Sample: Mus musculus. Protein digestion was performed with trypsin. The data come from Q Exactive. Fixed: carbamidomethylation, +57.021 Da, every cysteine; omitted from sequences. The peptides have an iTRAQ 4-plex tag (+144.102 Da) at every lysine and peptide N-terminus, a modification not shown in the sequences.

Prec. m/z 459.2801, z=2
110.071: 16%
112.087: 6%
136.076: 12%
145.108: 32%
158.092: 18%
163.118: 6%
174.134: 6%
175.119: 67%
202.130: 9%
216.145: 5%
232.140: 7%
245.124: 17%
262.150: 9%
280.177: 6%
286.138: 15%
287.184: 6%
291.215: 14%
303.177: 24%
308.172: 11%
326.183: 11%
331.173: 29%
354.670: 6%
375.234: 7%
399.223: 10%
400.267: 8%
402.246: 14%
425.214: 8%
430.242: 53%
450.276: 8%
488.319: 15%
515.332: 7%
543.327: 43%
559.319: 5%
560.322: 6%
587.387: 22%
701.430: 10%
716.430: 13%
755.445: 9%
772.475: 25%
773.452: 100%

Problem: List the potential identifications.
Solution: GEVLISR [98%]

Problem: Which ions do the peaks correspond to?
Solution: 112.087 immonium R-NH3 | 145.108 intact tag | 158.092 y1-NH3 | 174.134 a1 | 175.119 y1 | 202.130 b1 | 245.124 y2-NH3 | 262.150 y2 | 303.177 a2 | 331.173 b2 | 375.234 y3 | 402.246 a3 | 430.242 b3 | 450.276 precursor-H2O 2+ | 488.319 y4 | 515.332 a4 | 543.327 b4 | 587.387 y5 | 716.430 y6

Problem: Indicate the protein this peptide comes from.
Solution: AP-2 complex subunit mu (Ap2m1, P84091), residues 12 to 18; it is shared, with other genes numbering 1.

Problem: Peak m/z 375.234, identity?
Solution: The peak at m/z 375.234 is y3: the last 3 residues (ISR), charge 1+.

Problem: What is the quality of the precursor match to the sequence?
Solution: The error is -0.8 ppm, given a calculated m/z of 459.2805.